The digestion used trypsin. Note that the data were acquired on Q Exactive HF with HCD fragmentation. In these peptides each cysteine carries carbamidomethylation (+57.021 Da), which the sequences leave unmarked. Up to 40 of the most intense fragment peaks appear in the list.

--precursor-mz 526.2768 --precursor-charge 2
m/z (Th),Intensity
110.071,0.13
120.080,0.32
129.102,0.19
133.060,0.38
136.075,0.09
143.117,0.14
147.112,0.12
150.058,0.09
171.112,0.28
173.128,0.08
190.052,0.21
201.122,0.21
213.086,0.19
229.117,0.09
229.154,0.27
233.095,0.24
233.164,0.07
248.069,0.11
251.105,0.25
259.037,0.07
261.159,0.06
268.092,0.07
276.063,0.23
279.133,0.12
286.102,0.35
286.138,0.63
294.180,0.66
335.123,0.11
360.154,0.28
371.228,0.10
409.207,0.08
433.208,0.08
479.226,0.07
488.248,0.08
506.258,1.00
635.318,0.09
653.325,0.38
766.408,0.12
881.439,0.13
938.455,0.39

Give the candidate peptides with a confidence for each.
LGDIFPDFK, 99%

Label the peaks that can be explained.
506.26 -> y4, 294.18 -> y2, 286.14 -> b3, 938.46 -> y8, 653.33 -> y5, 120.08 -> Imm-F, 171.11 -> b2, 360.15 -> int. FPD, 201.12 -> int. DI-28, 129.10 -> y1-18, 213.09 -> int. PD, 143.12 -> a2, 881.44 -> y7, 147.11 -> y1, 766.41 -> y6, 229.12 -> int. DI, 635.32 -> y5-18, 433.21 -> int. GDIF, 409.21 -> y3, 488.25 -> y4-18, 233.16 -> int. IF-28, 261.16 -> int. IF

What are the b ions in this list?
b2 and b3.